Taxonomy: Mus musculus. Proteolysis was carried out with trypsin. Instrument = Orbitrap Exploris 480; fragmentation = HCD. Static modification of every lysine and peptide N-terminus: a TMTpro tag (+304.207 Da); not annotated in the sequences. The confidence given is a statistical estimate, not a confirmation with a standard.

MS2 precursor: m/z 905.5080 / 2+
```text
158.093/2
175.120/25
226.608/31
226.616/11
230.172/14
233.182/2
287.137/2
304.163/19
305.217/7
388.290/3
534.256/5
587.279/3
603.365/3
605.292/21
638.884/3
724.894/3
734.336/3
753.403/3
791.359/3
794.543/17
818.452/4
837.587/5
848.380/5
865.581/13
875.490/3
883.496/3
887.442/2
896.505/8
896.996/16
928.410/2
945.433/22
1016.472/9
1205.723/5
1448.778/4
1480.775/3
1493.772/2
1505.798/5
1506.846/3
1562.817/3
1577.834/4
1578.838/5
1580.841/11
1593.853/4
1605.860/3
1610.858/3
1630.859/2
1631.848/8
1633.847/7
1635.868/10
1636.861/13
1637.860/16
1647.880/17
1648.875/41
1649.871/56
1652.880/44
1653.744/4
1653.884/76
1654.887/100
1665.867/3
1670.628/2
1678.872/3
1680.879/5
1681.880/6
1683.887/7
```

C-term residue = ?
R, that is, arginine.

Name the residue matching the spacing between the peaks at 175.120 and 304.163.
Difference 129.043, in line with glutamate (E) (residue mass 129.043).

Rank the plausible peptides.
GKAPGGEATEER [99%]

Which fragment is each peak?
175.120 = y1; 945.433 = y9; 605.292 = y5; 304.163 = y2; 794.543 = b2; 896.996 = parent-NH3++; 865.581 = b3; 1016.472 = y10; 896.505 = parent-H2O++; 305.217 = whole tag; 534.256 = y4; 837.587 = a3; 1205.723 = b7; 848.380 = y8; 818.452 = b11++; 1448.778 = y11; 603.365 = b7++; 791.359 = y7; 1506.846 = b10; 724.894 = y11++; 587.279 = y5-H2O; 638.884 = b8++; 734.336 = y6; 928.410 = y9-NH3; 158.093 = y1-NH3; 287.137 = y2-NH3

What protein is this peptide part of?
MKIAA0450 protein (mKIAA0450, Q6ZQB0), residues 101 to 112; number of other genes with the same peptide: 1.

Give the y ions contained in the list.
y1, y2, y4, y5, y6, y7, y8, y9, y10 and y11.

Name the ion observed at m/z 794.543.
The peak at m/z 794.543 is b2: the first 2 residues (GK), charge 1+.